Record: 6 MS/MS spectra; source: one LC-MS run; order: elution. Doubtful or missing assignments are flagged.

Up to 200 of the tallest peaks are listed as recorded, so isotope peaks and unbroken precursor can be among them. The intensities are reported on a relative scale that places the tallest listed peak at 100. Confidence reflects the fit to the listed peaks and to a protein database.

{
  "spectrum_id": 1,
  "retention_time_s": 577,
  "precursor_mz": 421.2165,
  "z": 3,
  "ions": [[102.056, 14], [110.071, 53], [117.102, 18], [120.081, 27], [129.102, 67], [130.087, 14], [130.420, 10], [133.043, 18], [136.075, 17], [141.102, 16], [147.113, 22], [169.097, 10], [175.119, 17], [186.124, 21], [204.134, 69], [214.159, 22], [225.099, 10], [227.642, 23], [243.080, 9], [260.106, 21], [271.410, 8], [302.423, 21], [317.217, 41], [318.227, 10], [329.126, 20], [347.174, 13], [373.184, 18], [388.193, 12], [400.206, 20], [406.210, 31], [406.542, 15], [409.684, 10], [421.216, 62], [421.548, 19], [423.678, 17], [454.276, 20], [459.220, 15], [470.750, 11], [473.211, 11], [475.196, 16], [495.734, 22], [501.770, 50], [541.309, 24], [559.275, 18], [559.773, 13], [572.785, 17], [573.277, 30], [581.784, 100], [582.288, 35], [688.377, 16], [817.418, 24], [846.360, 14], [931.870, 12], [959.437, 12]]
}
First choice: VC[Carbamidomethyl]K[Carbamidomethyl]EFSHLGK, fair, 75%; alternatively other, speculative, 25%
Fragment annotation: imm. E (102.056); imm. H (110.071); imm. F (120.081); y1-H2O (129.102); y1-NH3 (130.087); imm. C(cam) (133.043); y1 (147.113); y2-H2O (186.124); y2 (204.134); int. SH (225.099); y4++ (227.642); b2 (260.106); y3 (317.217); y9+++ (388.193); y7-H2O++ (400.206); p+++ (421.216); p+++ 13C (421.548); y4 (454.276); b7++ (473.211); int. C[Carbamidomethyl]K[Carbamidomethyl]E (475.196); y8++ (501.770); y5 (541.309); y9-H2O++ (572.785); y9-NH3++ (573.277); y9++ (581.784); y9++ 13C (582.288); y6 (688.377); y7 (817.418)

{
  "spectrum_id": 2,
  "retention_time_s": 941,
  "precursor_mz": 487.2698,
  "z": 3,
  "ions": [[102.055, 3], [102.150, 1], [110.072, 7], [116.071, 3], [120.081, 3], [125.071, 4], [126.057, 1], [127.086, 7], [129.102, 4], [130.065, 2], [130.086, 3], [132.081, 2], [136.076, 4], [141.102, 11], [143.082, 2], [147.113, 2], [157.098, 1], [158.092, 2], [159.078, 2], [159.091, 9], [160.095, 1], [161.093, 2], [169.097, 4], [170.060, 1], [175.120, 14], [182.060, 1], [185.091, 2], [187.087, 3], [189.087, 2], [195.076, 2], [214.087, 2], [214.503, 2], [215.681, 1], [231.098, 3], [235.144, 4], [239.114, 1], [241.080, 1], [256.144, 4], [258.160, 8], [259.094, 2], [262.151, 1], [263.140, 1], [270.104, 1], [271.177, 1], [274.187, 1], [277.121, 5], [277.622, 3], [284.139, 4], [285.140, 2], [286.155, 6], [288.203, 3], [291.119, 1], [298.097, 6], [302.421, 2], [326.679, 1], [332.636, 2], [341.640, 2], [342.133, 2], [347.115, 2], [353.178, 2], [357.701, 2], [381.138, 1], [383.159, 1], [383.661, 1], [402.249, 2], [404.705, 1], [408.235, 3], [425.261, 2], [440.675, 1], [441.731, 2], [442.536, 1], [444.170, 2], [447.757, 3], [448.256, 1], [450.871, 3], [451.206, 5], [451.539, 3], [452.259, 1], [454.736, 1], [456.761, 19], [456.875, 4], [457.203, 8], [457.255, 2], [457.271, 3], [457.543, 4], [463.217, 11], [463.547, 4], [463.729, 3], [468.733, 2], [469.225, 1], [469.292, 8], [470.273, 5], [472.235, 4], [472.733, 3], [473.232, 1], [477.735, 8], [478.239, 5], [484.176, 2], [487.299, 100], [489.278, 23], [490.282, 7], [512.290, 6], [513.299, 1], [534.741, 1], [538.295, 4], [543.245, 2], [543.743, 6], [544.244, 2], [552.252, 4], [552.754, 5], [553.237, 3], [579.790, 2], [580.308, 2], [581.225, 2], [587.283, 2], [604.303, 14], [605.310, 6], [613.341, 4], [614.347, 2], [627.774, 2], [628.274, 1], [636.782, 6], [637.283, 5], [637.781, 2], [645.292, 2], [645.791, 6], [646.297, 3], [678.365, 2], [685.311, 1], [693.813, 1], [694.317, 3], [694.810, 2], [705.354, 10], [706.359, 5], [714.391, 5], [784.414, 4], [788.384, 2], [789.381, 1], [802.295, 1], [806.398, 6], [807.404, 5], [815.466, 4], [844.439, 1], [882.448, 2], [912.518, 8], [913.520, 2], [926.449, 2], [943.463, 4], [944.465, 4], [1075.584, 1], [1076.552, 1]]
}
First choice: VWVYPPEK[Carbamidomethyl]KEK, speculative, 30%; alternatively VWVYPPEKK[Carbamidomethyl]EK, speculative, 30%; alternatively other, tentative, 40%
Fragment annotation, taking the likeliest candidate: imm. E (102.055); y1-H2O (129.102); y1-NH3 (130.086); imm. Y (136.076); y1 (147.113); imm. W (159.091); imm. W 13C (160.095); a2 (258.160); b2 (286.155); y6++ (408.235); y7-H2O++ (447.757); y7-H2O++ 13C (448.256); y7++ (456.761); y8++ (538.295); y6 (815.466); y7 (912.518); y7 13C (913.520); y8 (1075.584)

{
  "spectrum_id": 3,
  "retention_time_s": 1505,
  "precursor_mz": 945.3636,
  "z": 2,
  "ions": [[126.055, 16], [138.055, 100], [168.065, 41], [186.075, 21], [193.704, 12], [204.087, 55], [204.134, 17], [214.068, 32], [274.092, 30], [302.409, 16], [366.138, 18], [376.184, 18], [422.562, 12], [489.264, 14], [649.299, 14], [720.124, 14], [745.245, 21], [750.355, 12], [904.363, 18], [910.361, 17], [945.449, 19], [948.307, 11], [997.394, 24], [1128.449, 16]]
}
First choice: QGEN[Deamidated]GQM[Oxidation]MSC[Carbamidomethyl]TC[Carbamidomethyl]LGN[Deamidated]GK, good, 90%
Modifications: deamidation on N4, oxidation on M7, carbamidomethylation on C10, carbamidomethylation on C12 and deamidation on N15
Monoisotopic mass: 1888.7060 Da
Explained intensity: 27%
Source protein: Fibronectin (FN1, P02751)
Order taken from the database: Q1-M7, G14-N15, G16-K17
Fragment annotation: y2 (204.134); y4 (376.184); y5 (489.264); y6 (649.299); b7-NH3 (745.245); y7 (750.355); y8 (910.361); y9 (997.394); y10 (1128.449)

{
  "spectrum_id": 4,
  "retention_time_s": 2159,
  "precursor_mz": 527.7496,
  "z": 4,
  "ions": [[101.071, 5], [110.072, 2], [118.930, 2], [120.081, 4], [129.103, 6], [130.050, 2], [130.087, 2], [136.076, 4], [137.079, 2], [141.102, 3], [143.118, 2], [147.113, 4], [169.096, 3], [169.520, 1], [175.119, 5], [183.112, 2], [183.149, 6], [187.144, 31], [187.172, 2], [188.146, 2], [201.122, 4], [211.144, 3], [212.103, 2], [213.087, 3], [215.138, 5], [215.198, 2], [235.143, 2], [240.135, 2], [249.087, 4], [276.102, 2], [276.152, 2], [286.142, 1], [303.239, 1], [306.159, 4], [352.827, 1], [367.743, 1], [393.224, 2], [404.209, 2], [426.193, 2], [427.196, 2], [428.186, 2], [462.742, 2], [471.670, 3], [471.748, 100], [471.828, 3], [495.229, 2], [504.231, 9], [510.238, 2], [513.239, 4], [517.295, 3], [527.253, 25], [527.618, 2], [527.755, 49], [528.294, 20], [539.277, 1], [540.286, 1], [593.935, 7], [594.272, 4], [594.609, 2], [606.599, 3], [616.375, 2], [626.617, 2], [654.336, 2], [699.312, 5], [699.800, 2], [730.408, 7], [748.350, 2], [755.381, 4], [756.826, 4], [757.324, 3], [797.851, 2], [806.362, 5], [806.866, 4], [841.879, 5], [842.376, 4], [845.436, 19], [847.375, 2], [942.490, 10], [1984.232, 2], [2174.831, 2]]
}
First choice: TINPAVDHC[Carbamidomethyl]C[Carbamidomethyl]K[Carbamidomethyl]TNFAFR, tentative, 45%; alternatively TINPAVDH[Carbamidomethyl]C[Carbamidomethyl]C[Carbamidomethyl]KTNFAFR, speculative, 30%; alternatively other, speculative, 25%
Fragment annotation, taking the likeliest candidate: imm. H (110.072); imm. F (120.081); y1 (175.119); a2 (187.144); a2 13C (188.146); b2 (215.138); y3 (393.224); y14+++ (593.935); y14+++ 13C (594.272); y14+++ 13C2 (594.609); y5 (654.336); y10++ (699.312); y6 (755.381); y11++ (756.826); y11++ 13C (757.324); y12-NH3++ (797.851); y12++ (806.362); y12++ 13C (806.866); y13++ (841.879); y13++ 13C (842.376)

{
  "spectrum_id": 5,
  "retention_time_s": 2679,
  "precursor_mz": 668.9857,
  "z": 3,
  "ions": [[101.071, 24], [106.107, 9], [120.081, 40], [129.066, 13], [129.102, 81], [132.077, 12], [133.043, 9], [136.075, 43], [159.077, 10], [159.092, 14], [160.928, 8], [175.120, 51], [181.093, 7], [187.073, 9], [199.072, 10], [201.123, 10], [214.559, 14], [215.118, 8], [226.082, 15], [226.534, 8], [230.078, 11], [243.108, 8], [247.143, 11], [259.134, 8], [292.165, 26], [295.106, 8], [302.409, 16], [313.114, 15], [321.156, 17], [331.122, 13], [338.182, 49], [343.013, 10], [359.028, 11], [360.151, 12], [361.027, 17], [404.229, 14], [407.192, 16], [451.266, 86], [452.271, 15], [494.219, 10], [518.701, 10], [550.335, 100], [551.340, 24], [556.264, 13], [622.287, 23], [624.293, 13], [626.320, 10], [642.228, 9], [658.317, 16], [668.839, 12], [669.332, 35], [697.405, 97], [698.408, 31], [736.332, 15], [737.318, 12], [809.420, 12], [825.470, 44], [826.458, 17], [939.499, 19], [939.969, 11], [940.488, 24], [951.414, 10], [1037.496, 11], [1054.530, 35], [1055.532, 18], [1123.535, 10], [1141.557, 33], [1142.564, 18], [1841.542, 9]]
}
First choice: KYN[Deamidated]SQNQSNN[Deamidated]QFVLYR, tentative, 55%; alternatively KYN[Deamidated]SQNQSNNQ[Deamidated]FVLYR, speculative, 25%; alternatively KYN[Deamidated]SQNQSN[Deamidated]NQFVLYR, speculative, 15%
Source protein: Kininogen-1 (KNG1, P01042)
Fragment annotation, taking the likeliest candidate: imm. Q (101.071); imm. F (120.081); imm. Y (136.075); y1 (175.120); int. NN[Deamidated] (230.078); int. QN (243.108); int. FV (247.143); b2 (292.165); int. N[Deamidated]SQ-H2O (313.114); y2-NH3 (321.156); int. N[Deamidated]SQ (331.122); y2 (338.182); b6-NH3++ (360.151); b3 (407.192); y3 (451.266); y3 13C (452.271); b4 (494.219); y4 (550.335); y4 13C (551.340); b5 (622.287); y5 (697.405); y5 13C (698.408); b6 (736.332); y6 (825.470); y7 (940.488); b8 (951.414); y8-NH3 (1037.496); y8 (1054.530); y8 13C (1055.532); y9-H2O (1123.535); y9 (1141.557); y9 13C (1142.564)

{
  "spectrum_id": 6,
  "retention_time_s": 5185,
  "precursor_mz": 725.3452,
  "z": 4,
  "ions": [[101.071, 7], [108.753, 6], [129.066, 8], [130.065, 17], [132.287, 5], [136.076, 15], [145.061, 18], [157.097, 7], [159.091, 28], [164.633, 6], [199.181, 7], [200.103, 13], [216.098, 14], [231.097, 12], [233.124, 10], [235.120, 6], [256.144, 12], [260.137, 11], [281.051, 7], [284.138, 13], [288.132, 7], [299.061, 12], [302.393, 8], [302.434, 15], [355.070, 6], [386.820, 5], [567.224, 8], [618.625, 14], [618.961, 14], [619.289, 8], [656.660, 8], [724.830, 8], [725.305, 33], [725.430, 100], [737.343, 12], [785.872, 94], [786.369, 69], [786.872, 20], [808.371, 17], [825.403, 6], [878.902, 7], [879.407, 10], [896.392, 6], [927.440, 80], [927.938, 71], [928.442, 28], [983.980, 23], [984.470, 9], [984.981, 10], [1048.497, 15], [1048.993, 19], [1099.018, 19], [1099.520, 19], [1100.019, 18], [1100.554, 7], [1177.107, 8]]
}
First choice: SGAQATWTELPWPHEK[Carbamidomethyl]VDGALC[Carbamidomethyl]MEK, speculative, 20%; alternatively SGAQATWTELPWPH[Carbamidomethyl]EKVDGALC[Carbamidomethyl]MEK, speculative, 15%; alternatively other, fair, 65%
Fragment annotation, taking the likeliest candidate: imm. Q (101.071); int. GA (129.066); b2 (145.061); imm. W (159.091); int. AQ (200.103); b3 (216.098); int. TE (231.097); int. PH (235.120); int. PW-CO (256.144); int. TW-CO (260.137); int. PW (284.138); int. TW (288.132); y4 (567.224); y15+++ (618.625); y15+++ 13C (618.961); y12++ (737.343); y13++ (785.872); y13++ 13C (786.369); y13++ 13C2 (786.872); y7 (808.371); y14++ (878.902); y14++ 13C (879.407); y15++ (927.440); y15++ 13C (927.938); y15++ 13C2 (928.442); y16++ (983.980); y17++ (1048.497); y17++ 13C (1048.993); y18++ (1099.018); y18++ 13C (1099.520); y18++ 13C2 (1100.019)

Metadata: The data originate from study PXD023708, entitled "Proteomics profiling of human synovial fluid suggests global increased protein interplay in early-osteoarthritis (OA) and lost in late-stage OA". Biological source: Homo sapiens. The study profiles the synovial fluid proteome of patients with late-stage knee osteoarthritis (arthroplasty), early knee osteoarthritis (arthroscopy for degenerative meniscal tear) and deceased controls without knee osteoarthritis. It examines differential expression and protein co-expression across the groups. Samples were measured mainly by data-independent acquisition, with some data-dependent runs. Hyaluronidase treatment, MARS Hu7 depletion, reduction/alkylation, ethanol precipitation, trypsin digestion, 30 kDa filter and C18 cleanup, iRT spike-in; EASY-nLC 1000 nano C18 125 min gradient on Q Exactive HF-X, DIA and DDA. The sample: material: synovial fluid; clinical group: knee osteoarthritis. Digestion protease: trypsin. The instrument was Q Exactive HF-X, and the fragmentation method was HCD.